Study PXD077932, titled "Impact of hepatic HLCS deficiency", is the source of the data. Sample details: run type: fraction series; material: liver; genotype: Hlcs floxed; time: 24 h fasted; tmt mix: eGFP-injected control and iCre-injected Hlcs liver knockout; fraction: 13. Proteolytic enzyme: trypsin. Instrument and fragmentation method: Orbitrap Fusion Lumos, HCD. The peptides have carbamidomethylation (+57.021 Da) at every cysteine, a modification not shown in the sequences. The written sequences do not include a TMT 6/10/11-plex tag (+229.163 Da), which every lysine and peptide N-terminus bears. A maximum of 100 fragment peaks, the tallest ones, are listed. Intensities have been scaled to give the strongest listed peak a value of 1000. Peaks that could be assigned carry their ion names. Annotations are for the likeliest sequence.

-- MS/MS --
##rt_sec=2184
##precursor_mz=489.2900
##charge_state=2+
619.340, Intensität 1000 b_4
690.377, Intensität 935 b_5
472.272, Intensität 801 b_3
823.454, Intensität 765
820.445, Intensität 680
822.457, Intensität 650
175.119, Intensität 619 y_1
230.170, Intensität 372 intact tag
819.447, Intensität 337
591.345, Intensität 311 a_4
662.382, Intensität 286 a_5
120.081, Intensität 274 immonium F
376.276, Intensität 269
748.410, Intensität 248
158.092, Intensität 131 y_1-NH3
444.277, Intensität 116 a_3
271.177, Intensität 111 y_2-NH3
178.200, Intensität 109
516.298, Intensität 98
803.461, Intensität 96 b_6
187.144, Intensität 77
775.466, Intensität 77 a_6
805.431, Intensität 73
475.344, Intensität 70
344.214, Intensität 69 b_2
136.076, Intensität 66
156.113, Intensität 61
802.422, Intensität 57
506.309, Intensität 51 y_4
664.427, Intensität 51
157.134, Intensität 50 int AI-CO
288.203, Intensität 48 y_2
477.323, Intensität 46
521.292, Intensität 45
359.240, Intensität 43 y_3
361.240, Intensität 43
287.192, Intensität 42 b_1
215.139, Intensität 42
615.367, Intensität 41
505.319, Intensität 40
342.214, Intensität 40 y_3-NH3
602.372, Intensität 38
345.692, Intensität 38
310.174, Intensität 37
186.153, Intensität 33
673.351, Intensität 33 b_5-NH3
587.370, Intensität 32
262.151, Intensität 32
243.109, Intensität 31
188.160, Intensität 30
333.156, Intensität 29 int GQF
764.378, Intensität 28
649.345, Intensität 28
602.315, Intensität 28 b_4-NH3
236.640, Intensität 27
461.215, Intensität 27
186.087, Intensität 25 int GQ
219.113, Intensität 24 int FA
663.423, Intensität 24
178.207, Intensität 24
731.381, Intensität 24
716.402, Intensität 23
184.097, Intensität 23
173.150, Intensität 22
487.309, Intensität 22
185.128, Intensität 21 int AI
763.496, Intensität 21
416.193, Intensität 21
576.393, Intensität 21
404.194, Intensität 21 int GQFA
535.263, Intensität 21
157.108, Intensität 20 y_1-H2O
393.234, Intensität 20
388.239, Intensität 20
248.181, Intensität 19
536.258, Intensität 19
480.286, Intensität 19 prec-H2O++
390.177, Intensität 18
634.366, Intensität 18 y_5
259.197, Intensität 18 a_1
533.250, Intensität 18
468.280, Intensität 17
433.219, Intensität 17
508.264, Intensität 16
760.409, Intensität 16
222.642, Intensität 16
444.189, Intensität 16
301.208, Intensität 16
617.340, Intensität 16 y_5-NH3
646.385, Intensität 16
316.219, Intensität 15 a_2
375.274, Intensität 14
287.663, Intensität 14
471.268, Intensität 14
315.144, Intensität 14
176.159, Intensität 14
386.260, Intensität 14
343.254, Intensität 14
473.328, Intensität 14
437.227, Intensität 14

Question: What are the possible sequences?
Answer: GGQFAIR [confident, 99%]

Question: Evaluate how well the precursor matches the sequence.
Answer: Calc. m/z 489.2901, error -0.3 ppm.

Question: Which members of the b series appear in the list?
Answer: b1, b2, b3, b4, b5 and b6.

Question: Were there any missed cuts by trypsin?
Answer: No site was missed.

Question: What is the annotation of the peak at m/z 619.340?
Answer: The signal at m/z 619.340 is annotated b_4: the first 4 residues (GGQF), charge 1+.